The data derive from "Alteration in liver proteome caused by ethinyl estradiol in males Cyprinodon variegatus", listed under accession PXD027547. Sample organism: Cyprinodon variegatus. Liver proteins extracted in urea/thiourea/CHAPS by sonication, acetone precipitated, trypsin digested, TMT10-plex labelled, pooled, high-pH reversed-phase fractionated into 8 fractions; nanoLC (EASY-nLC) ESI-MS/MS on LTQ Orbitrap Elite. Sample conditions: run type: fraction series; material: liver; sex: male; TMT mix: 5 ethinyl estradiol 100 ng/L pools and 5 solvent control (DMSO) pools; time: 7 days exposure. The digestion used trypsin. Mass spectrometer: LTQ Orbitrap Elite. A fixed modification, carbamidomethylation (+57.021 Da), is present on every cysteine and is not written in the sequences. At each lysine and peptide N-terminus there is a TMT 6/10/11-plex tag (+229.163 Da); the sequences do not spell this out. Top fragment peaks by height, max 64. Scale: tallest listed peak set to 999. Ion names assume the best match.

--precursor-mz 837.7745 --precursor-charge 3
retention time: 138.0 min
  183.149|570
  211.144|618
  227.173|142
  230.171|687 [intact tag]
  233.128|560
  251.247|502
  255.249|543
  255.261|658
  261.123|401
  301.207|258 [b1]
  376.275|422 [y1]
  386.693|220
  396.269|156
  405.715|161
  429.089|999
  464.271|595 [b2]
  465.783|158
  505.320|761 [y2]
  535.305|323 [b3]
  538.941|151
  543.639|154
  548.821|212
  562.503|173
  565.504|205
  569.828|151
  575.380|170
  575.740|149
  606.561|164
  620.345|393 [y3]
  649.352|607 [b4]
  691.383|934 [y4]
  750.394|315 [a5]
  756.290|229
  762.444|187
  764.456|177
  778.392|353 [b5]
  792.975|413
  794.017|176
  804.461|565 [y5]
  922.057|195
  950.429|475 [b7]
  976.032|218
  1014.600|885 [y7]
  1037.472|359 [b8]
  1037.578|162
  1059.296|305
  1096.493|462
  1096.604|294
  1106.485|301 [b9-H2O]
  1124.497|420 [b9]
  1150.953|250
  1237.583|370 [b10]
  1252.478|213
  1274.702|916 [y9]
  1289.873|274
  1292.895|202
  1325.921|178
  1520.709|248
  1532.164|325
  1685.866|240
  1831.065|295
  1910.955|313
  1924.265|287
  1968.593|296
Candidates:
1) AYANEGDSSLPYPIIADEK, probability 99%
Bonds covered: 15 of 18; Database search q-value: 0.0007; Cleavage: one end was not made by the enzyme; Order not shown by the fragments: G6-D7, P11-Y12, P13-I14